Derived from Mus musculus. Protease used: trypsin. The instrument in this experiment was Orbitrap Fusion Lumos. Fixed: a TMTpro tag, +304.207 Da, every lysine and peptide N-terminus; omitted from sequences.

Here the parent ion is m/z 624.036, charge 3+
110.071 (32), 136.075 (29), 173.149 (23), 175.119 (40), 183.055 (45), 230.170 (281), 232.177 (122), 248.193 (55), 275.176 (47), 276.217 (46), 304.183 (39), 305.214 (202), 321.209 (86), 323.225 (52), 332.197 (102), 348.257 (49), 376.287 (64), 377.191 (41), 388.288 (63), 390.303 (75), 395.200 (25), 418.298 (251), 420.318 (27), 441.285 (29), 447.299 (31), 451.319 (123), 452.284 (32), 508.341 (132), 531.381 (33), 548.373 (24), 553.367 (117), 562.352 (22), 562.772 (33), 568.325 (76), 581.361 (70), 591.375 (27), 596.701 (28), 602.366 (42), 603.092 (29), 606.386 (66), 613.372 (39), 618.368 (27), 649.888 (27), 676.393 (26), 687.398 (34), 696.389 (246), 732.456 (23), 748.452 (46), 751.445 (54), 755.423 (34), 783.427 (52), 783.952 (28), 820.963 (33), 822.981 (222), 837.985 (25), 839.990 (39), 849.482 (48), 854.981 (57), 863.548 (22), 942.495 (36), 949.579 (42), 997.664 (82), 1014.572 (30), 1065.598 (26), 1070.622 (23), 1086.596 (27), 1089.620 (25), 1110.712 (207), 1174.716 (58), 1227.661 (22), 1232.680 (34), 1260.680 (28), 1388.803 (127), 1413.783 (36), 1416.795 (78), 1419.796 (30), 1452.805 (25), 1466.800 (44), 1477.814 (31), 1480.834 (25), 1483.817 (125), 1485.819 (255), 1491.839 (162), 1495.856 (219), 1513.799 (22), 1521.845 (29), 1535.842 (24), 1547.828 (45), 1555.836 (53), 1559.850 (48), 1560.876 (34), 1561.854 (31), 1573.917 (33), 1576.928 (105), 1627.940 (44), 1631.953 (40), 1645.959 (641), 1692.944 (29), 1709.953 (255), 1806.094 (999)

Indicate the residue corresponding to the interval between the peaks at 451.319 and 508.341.
The residue mass of glycine (G) is 57.021, which matches the gap of 57.022.

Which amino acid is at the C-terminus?
Residue: lysine (K).

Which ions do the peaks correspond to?
451.32: y1 +K | 508.34: y2 +G | 1174.72: y5 +SM[Oxidation]K | 1452.81: y7 +YD | 418.30: b1 +L | 581.36: b2 +Y | 696.39: b3 +D | 783.43: b4 +S | 1110.71: y5-CH4SO | 1388.80: y7-CH4SO | 390.30: a1 | 553.37: a2 | 755.42: a4 | 136.08: immonium Y | 305.21: whole tag

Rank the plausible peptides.
LYDSM[Oxidation]KGK 0.99

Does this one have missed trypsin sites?
1 found, after K6.

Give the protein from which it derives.
Annexin A2 (Anxa2, P07356), residues 274 to 281.